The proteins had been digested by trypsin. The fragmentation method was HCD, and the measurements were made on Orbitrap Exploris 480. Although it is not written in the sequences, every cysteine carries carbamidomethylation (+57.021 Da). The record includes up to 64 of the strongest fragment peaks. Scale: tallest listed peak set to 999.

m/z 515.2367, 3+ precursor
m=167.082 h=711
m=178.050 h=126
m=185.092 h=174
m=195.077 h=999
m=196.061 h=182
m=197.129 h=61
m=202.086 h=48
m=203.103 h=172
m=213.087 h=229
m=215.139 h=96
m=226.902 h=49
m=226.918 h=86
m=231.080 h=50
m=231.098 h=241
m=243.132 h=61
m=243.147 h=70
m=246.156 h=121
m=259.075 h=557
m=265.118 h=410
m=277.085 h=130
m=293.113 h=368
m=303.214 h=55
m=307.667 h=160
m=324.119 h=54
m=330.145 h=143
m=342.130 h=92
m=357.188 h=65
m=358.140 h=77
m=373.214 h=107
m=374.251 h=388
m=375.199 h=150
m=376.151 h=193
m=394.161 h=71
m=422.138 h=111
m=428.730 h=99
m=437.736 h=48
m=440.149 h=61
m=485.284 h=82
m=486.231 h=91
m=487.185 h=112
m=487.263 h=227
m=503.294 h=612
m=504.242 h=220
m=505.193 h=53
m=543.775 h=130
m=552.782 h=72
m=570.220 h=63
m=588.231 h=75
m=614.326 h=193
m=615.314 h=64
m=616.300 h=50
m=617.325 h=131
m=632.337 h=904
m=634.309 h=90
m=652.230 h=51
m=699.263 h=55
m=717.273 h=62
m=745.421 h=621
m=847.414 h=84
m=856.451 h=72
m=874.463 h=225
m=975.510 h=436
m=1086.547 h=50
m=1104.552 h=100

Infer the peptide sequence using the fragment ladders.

Precursor at m/z 515.2367 and 3+, hence neutral mass 1542.688 Da.

We read the y series from the C-terminus, starting from water plus a proton (19.018):
y2 303.214: +284.196 = maybe K + R; order not shown
y3 374.251: +71.037 = A
y4 503.294: +129.043 = E
y5 632.337: +129.043 = E
y6 745.421: +113.084 = L/I
y7 874.463: +129.042 = E
y8 975.510: +101.047 = T
y9 1104.552: +129.042 = E
The last y ion falls 439.14 short of MH+, which corresponds to residues not identified by this step

From the N-terminus, the b series, with one proton (1.007) as its origin:
b2 277.085: +276.078 = maybe E + M(+15.99); order not shown
b3 440.149: +163.064 = Y

That gives [276.078]YETELEEA[284.196]; these steps do not settle the rest. Any L could be I.

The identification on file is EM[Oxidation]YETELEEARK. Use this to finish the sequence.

The gap of 276.078 is EM[Oxidation], calculated 276.078.
The gap of 284.196 is RK, calculated 284.196.
Whole peptide: calculated 1542.687 Da, measured 1542.688.

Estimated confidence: 99%
What each peak is: [(632.337, "y5"), (745.421, "y6"), (503.294, "y4"), (259.075, "b2-18"), (975.510, "y8"), (265.118, "internal-YE-28"), (374.251, "y3"), (293.113, "internal-YE"), (231.098, "internal-ET"), (213.087, "b2-64"), (874.463, "y7"), (614.326, "y5-18"), (376.151, "b3-64"), (203.103, "internal-ET-28"), (307.667, "y5-18^2"), (277.085, "b2"), (543.775, "y9-18^2"), (422.138, "b3-18"), (373.214, "y6^2"), (1104.552, "y9"), (428.730, "y7-18^2"), (215.139, "internal-EL-28"), (486.231, "internal-EEAR"), (634.309, "y10^2"), (485.284, "y4-18"), (552.782, "y9^2"), (856.451, "y7-18"), (394.161, "internal-YET"), (243.147, "y4-18^2"), (357.188, "internal-EAR"), (615.314, "y5-17"), (243.132, "internal-EL"), (440.149, "b3"), (303.214, "y2"), (505.193, "b4-64"), (652.230, "b5-18"), (1086.547, "y9-18"), (437.736, "y7^2")]